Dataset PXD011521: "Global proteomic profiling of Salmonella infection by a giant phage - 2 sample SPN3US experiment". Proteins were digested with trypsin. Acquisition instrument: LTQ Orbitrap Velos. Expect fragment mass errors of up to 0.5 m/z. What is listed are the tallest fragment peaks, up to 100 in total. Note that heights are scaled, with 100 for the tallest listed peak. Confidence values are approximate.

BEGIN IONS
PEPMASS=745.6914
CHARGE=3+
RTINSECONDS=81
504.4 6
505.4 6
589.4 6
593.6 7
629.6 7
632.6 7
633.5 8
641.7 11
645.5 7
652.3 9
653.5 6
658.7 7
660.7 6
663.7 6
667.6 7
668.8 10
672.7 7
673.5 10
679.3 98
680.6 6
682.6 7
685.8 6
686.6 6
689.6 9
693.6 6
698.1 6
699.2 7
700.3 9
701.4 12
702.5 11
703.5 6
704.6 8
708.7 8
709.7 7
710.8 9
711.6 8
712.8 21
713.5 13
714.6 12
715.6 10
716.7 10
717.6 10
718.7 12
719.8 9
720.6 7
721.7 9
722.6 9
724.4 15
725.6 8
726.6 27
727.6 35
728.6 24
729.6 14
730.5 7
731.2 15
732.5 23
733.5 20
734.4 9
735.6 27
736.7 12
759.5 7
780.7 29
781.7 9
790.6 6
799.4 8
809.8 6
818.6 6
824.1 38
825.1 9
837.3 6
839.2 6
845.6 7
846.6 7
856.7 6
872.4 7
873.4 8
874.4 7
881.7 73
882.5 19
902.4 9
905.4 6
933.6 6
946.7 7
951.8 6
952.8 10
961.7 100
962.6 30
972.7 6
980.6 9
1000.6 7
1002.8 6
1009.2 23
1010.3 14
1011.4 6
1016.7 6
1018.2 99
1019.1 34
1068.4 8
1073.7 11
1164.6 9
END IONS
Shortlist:
1. VTLC(cam)DSPQAVLDFYHNVEK	very strong
Modifications: carbamidomethylation on C4 | Molecular formula: C99H151N25O32S | Theoretical neutral mass: 2234.0678 Da | Mass error: -6.9 ppm | Order not fixed by the main ion series: P7-V10, L11-V17, E18-K19
Annotation: b(5) at 589.4 | y(17)^3 at 679.3 | y(13)^2 at 780.7 | y(14)^2 at 824.1 | y(15)^2 at 881.7 | y(16)^2 at 961.7 | b(17)^2 at 980.6 | y(17)^2 at 1018.2 | y(18)^2 at 1068.4 | y(9) at 1164.6